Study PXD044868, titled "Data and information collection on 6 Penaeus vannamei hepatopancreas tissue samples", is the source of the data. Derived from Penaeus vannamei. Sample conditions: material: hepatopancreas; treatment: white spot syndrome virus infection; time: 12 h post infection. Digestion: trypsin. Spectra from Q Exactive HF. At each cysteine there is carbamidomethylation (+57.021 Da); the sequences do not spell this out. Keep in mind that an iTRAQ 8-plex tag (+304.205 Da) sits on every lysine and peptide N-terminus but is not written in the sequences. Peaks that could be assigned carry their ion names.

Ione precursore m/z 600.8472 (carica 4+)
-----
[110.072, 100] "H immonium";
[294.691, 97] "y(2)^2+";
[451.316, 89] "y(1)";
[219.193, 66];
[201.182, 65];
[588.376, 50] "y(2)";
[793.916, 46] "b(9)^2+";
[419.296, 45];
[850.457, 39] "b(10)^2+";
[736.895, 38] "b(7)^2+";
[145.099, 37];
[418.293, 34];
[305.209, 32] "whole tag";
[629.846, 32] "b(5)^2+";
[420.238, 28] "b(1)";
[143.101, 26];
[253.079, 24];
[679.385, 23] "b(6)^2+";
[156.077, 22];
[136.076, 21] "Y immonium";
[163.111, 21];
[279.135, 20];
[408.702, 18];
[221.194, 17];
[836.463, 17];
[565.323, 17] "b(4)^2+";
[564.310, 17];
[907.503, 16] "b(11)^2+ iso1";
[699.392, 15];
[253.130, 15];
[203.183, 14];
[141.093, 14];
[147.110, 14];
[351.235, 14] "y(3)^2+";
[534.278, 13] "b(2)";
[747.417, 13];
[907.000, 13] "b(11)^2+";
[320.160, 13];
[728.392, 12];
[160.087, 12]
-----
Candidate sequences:
* DNYKEVN(+0.98)GGLLHK, probability 98%
Modified residues: deamidation on N7
Molecular formula: C86[13C]21H174N27[15N]3O31
Precursor mass error: +0.8 ppm
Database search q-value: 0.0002
Source protein: Epoxide hydrolase (C7M84_013199, A0A3R7M6S0)
Location: 342-354